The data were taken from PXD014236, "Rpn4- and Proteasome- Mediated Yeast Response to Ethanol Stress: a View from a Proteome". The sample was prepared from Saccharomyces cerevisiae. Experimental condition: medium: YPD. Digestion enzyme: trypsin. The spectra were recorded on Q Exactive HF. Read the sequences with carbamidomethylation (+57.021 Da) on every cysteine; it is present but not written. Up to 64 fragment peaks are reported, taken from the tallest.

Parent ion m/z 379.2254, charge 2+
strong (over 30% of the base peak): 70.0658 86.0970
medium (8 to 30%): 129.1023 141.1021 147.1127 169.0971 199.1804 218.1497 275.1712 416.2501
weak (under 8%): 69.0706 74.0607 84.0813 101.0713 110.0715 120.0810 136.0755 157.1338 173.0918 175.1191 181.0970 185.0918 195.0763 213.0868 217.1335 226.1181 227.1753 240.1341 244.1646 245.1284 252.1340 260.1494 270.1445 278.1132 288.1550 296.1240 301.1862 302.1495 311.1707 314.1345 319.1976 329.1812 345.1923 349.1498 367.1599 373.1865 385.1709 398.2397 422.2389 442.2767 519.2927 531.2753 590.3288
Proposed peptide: LIDPTAK (98%)
Elemental formula: C34H60N8O11
Explained intensity: 71%
Cleavages seen: 5 of 6
Organism: Saccharomyces cerevisiae
Cleavage: one end was not made by the enzyme
Residues the ladder does not order: none
Identified fragments: 147.11 is y1; 218.15 is y2; 319.20 is y3; 416.25 is y4; 531.28 is y5; 227.18 is b2; 129.10 is y1-H2O; 301.19 is y3-H2O; 398.24 is y4-H2O; 199.18 is a2; 173.09 is int TA; 185.09 is int DP-CO; 213.09 is int DP; 252.13 is int PTA-H2O; 270.14 is int PTA; 296.12 is int DPT-H2O; 314.13 is int DPT; 385.17 is int DPTA; 70.07 is immonium P; 74.06 is immonium T; 84.08 is immonium K-NH3; 86.10 is immonium L/I